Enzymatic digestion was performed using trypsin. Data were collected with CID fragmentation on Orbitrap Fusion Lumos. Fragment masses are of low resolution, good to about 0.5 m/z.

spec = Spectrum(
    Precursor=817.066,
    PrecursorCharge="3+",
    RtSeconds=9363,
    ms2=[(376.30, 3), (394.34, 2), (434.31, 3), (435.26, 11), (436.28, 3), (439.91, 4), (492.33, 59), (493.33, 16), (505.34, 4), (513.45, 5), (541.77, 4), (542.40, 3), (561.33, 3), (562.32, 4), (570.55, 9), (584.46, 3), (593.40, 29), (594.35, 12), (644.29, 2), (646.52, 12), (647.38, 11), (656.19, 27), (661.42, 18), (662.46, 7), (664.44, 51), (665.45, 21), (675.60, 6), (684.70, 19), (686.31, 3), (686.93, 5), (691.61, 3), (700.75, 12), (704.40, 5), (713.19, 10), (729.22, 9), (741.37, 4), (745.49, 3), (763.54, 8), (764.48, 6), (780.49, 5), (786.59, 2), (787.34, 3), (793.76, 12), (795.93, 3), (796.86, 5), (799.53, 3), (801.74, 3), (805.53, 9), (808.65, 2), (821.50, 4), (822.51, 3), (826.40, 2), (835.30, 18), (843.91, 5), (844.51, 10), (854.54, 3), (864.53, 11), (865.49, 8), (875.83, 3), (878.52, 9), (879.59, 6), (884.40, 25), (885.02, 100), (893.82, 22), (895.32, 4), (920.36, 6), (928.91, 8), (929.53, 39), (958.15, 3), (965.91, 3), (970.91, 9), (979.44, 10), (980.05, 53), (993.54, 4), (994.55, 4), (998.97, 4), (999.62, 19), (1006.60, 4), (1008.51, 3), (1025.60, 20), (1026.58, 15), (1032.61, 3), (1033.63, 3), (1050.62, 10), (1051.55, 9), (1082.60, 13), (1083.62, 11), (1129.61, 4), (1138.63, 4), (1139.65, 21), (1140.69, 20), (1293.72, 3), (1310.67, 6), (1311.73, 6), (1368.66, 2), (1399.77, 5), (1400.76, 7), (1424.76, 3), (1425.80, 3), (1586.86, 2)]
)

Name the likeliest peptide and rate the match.
[TMT6plex]-GFAGVC[Carbamidomethyl]GFGGPYGETVATGPYR
Match probability: 99%

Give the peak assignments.
492.33 [y4]; 664.44 [y6]; 593.40 [y5]; 656.19 [y12++]; 893.82 [b16++]; 1139.65 [b10]; 665.45 [y6 iso1]; 1025.60 [b8]; 684.70 [y13++]; 661.42 [b5]; 493.33 [y4 iso1]; 1026.58 [b8 iso1]; 1082.60 [b9]; 594.35 [y5 iso1]; 793.76 [b14++]; 700.75 [b12++]; 435.26 [y3]; 864.53 [y8]; 1083.62 [b9 iso1]; 713.19 [y14++]; 1050.62 [y10]; 979.44 [b18++]; 729.22 [b13++]; 570.55 [b10++]; 878.52 [b7]; 763.54 [y7]; 928.91 [b17++]; 865.49 [y8 iso1]; 662.46 [b5 iso1]; 1311.73 [y12 iso1]; 1310.67 [y12]; 879.59 [b7 iso1]; 1399.77 [b12]; 562.32 [b4]; 993.54 [y9]; 821.50 [b6]; 505.34 [b3]; 1032.61 [y10-H2O]; 1424.76 [y14]; 1293.72 [y12-NH3]; 436.28 [y3 iso1]; 745.49 [y7-H2O]; 434.31 [b2]; 786.59 [y15++]

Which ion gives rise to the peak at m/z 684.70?
At m/z 684.70 the ion is y13++, which denotes the last 13 residues (GPYGETVATGPYR), charge 2+.